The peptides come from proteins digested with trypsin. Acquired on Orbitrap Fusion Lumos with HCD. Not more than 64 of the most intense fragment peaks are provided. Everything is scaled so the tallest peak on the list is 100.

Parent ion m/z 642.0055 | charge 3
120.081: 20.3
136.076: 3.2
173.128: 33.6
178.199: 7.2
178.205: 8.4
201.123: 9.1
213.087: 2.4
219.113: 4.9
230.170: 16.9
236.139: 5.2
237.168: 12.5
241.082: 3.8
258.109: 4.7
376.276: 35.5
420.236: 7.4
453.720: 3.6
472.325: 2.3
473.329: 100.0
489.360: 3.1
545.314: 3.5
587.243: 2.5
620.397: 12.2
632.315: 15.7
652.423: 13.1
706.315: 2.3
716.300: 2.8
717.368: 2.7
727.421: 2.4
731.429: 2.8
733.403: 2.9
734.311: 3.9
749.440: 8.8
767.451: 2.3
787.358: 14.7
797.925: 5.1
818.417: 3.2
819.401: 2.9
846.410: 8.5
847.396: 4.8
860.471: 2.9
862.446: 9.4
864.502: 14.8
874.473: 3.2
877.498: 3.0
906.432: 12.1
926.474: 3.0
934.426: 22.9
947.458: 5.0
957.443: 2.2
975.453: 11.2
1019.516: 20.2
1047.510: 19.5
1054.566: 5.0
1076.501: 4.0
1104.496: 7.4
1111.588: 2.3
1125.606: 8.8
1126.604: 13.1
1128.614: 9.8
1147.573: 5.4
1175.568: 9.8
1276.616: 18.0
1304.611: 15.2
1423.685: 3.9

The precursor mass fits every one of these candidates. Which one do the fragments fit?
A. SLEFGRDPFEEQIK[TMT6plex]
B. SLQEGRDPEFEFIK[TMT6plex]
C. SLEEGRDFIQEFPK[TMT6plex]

C. How many b and y ions match? 5 for A, 4 for B and 15 for C.

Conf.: 99%
Assignments: 376.276: y1; 473.329: y2; 237.168: y2^2+; 620.397: y3; 749.440: y4; 877.498: y5; 733.403: y10^2+; 797.925: y11^2+; 862.446: y12^2+; 201.123: b2; 787.358: b7; 934.426: b8; 1047.510: b9; 1175.568: b10; 1304.611: b11; 731.429: y4-H2O; 860.471: y5-NH3; 173.128: a2; 906.432: a8; 1019.516: a9; 1147.573: a10; 1276.616: a11; 258.109: internal QE; 120.081: imm(F); 230.170: tag ion